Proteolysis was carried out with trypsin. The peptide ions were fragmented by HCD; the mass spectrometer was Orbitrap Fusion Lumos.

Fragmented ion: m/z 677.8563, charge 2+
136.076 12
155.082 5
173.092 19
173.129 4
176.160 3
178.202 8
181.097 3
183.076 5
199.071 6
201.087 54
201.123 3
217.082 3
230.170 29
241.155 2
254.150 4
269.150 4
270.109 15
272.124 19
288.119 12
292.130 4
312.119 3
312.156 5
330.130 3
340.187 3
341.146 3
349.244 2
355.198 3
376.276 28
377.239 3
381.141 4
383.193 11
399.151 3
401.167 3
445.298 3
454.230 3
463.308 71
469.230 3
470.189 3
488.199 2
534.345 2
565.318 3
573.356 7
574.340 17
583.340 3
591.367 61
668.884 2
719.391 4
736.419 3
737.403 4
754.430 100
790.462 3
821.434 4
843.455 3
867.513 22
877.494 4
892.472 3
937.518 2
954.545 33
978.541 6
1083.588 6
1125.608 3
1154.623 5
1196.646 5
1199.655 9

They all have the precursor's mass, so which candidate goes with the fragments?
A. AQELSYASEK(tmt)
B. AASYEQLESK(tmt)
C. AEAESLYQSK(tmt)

Answer C: AEAESLYQSK(tmt).

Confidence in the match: 99%
Fragment annotation:
ion	m/z
imm. Y	136.076
a2	173.092
int(SL-CO)	173.129
b2-H2O	183.076
int(ES-H2O)	199.071
b2	201.087
int(SL)	201.123
int(ES)	217.082
tag ion	230.170
int(AES-H2O)	270.109
b3	272.124
int(AES)	288.119
int(YQ)	292.130
int(EAE-H2O)	312.119
int(EAE)	330.130
y1	376.276
b4	401.167
y2-H2O	445.298
y2	463.308
b5-H2O	470.189
b5	488.199
y3-H2O	573.356
y3-NH3	574.340
y3	591.367
y4-H2O	736.419
y4-NH3	737.403
y4	754.430
y5	867.513
y6-NH3	937.518
y6	954.545
y7	1083.588
y8	1154.623